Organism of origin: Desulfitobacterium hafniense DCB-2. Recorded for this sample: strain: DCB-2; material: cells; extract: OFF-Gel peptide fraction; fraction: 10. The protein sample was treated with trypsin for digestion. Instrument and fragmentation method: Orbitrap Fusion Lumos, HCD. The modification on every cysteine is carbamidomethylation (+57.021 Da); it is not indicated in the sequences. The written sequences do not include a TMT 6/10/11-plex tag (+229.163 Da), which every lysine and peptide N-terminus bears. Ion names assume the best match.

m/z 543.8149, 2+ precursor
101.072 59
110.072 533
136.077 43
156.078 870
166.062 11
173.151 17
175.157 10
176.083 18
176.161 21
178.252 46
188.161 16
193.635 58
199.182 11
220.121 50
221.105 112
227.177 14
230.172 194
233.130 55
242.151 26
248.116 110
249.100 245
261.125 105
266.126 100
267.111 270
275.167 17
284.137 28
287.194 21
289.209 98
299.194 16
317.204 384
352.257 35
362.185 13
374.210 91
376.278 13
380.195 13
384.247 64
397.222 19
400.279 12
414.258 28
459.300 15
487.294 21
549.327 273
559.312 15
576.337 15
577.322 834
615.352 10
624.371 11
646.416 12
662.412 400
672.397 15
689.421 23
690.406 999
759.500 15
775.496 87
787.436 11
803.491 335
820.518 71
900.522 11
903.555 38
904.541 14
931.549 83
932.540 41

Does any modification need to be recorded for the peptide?
No, none.

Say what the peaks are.
156.078  y(1)
284.137  y(2)
397.222  y(3)
317.204  b(1)
414.258  b(2)
577.322  b(3)
690.406  b(4)
803.491  b(5)
931.549  b(6)
266.126  y(2)-H2O
267.111  y(2)-NH3
380.195  y(3)-NH3
559.312  b(3)-H2O
672.397  b(4)-H2O
289.209  a(1)
549.327  a(3)
662.412  a(4)
775.496  a(5)
903.555  a(6)
199.182  int. LL-CO
227.177  int. LL
233.130  int. PY-CO
242.151  int. LQ
261.125  int. PY
374.210  int. PYL
487.294  int. PYLL
615.352  int. PYLLQ
101.072  immonium Q
110.072  immonium H
136.077  immonium Y
230.172  cleaved tag

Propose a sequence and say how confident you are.
SPYLLQH [confident, 99%]

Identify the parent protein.
Spermatogenesis-associated protein 20-like TRX domain-containing protein (Dhaf_3335, B8G2K3), residues 16 to 22.

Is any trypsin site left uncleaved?
There are none.